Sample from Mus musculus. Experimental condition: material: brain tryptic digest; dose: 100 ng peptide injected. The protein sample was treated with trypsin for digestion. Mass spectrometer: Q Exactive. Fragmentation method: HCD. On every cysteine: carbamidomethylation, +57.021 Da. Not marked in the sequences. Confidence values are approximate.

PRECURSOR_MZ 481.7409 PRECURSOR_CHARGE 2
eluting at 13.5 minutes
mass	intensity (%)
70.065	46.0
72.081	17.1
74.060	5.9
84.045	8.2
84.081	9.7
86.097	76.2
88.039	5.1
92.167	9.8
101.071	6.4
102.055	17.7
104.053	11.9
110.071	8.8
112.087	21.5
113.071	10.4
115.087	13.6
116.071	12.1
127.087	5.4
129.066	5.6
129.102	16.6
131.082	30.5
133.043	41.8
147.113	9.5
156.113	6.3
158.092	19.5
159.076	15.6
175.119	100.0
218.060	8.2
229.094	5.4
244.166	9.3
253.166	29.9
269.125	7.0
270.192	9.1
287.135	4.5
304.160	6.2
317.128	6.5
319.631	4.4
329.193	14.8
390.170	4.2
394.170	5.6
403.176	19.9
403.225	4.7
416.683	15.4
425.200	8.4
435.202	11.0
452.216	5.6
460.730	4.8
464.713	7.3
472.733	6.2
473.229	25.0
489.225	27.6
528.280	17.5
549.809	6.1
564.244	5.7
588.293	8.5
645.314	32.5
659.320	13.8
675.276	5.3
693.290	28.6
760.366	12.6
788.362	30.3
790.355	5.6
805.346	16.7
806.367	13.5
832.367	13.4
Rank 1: LREEMER
Match confidence: secure, 99%
Molecular formula: C38H67N13O14S
Calculated monoisotopic mass: 961.4651 Da
Precursor error: +2.2 ppm
Explained intensity: 50%
Backbone bonds with an ion: 6 of 6
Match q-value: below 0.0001
Observed mass: 961.467 Da
Residues the ladder does not order: none
What each peak is: y1+ at 175.12 | y2+ at 304.16 | y3+ at 435.20 | y4+ at 564.24 | y5+ at 693.29 | y6++ at 425.20 | b2+ at 270.19 | b4+ at 528.28 | b5+ at 659.32 | b6+ at 788.36 | y1-NH3+ at 158.09 | y2-NH3+ at 287.14 | y5-H2O+ at 675.28 | y6-NH3+ at 832.37 | y6-NH3++ at 416.68 | b2-NH3+ at 253.17 | a6+ at 760.37 | precursor-H2O++ at 472.73 | precursor-NH3++ at 473.23 | imm(E-H2O) at 84.05 | imm(L/I) at 86.10 | imm(E) at 102.06 | imm(M) at 104.05 | imm(R-NH3) at 112.09